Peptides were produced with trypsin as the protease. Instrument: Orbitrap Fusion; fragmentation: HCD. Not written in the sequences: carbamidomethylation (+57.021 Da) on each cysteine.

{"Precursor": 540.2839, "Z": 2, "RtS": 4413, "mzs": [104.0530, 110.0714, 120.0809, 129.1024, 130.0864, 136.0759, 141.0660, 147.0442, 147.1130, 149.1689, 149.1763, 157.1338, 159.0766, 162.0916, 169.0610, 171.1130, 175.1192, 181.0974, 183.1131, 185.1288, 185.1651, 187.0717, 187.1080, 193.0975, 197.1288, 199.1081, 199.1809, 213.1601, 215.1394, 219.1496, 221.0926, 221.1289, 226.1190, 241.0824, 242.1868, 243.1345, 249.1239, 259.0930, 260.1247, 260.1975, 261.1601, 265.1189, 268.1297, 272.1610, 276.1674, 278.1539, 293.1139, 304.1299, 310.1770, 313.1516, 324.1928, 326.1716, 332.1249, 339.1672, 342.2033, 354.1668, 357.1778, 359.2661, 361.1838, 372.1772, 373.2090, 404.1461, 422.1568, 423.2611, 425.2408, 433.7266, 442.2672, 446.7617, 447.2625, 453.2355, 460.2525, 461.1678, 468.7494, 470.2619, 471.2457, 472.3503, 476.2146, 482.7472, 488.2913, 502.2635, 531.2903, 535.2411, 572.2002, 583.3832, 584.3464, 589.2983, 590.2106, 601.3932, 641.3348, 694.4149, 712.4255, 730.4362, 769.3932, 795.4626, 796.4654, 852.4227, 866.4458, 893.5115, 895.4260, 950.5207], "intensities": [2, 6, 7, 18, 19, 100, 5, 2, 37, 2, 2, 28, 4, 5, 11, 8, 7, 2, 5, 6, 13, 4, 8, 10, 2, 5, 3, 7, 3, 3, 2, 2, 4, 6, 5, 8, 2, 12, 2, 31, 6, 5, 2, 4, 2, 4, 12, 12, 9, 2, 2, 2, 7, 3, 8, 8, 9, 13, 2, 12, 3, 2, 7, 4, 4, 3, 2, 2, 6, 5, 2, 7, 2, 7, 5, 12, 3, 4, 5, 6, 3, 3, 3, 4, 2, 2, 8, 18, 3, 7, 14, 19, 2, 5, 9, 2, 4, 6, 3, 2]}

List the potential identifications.
EGYEELVIK (prob. 99%)

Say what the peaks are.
[(147.1130, "y(1)"), (260.1975, "y(2)"), (359.2661, "y(3)"), (472.3503, "y(4)"), (601.3932, "y(5)"), (730.4362, "y(6)"), (950.5207, "y(8)"), (187.0717, "b(2)"), (129.1024, "y(1)-H2O"), (130.0864, "y(1)-NH3"), (242.1868, "y(2)-H2O"), (583.3832, "y(5)-H2O"), (712.4255, "y(6)-H2O"), (169.0610, "b(2)-H2O"), (332.1249, "b(3)-H2O"), (461.1678, "b(4)-H2O"), (590.2106, "b(5)-H2O"), (159.0766, "a(2)"), (185.1651, "int(LV-CO)"), (193.0975, "int(GY-CO)"), (213.1601, "int(LV)"), (215.1394, "int(EL-CO)"), (221.0926, "int(GY)"), (241.0824, "int(EE-H2O)"), (243.1345, "int(EL)"), (259.0930, "int(EE)"), (265.1189, "int(YE-CO)"), (293.1139, "int(YE)"), (324.1928, "int(ELV-H2O)"), (342.2033, "int(ELV)"), (354.1668, "int(EEL-H2O)"), (372.1772, "int(EEL)"), (404.1461, "int(YEE-H2O)"), (422.1568, "int(YEE)"), (471.2457, "int(EELV)"), (535.2411, "int(YEEL)"), (136.0759, "immonium Y")]
Probably co-isolated: ALPTSAIIYK, charge 2, m/z 538.82; its peaks: b(2) 185.1288, y(2) 310.1770, y(3) 423.2611, b(5) 470.2619, y(6) 694.4149, y(7) 795.4626